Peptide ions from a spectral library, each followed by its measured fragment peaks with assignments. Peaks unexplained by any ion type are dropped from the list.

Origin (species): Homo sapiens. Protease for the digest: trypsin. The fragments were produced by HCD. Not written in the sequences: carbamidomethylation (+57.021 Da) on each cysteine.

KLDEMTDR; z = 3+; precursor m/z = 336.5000
175.120  347 "y1"
187.096  37 "y3-H2O++"
196.101  24 "y3++"
217.083  19 "TD internal"
242.188  20 "b2"
245.077  24 "DE internal"
290.147  254 "y2"
330.496  124 "precursor-H2O+++"
339.204  29 "b3-H2O"
340.190  18 "b3-NH3"
357.215  94 "b3"
373.184  21 "y3-H2O"
391.194  999 "y3"
431.193  21 "y7-H2O++"
458.261  123 "a4"
468.247  95 "b4-H2O"
486.257  425 "b4"
504.222  49 "y4-H2O"
522.235  74 "y4"
617.297  76 "b5"
633.273  28 "y5-H2O"
748.291  51 "y6-H2O"
P(correct): 99%